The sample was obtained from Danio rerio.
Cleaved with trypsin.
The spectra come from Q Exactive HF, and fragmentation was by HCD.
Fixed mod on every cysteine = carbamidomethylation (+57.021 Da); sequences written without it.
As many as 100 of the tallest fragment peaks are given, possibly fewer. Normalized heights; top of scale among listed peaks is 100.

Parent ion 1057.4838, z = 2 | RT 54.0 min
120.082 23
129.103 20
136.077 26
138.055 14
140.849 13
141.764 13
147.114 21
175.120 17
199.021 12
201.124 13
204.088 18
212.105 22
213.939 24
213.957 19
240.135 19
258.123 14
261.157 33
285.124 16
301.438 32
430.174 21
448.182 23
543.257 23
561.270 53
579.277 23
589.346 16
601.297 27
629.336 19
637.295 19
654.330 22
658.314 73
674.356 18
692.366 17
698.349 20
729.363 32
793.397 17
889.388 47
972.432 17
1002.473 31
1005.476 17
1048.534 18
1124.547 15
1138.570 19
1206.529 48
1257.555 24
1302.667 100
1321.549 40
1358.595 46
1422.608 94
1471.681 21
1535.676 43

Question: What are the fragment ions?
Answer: {"y1": 147.114, "y3": 261.157, "y6": 601.297, "y7": 658.314, "y8": 729.363, "y9": 889.388, "y10": 1002.473, "y12": 1206.529, "y13": 1321.549, "y14": 1422.608, "y15": 1535.676, "b6": 579.277, "b7": 692.366, "y1-H2O": 129.103, "y13-CH4SO": 1257.555, "b5-H2O": 448.182, "b6-H2O": 561.270, "b7-H2O": 674.356, "internal-SL": 201.124, "internal-PN": 212.105, "imm Y": 136.077}

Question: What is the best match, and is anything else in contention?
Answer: {"SAYGSLITDGM[+15.9949]ICAGPNEGGK": "99%"}

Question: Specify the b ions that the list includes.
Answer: b6 and b7.

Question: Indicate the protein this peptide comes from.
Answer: Uncharacterized protein isoform X1 (zgc:153968, A0AB32TFP4), residues 194 to 214.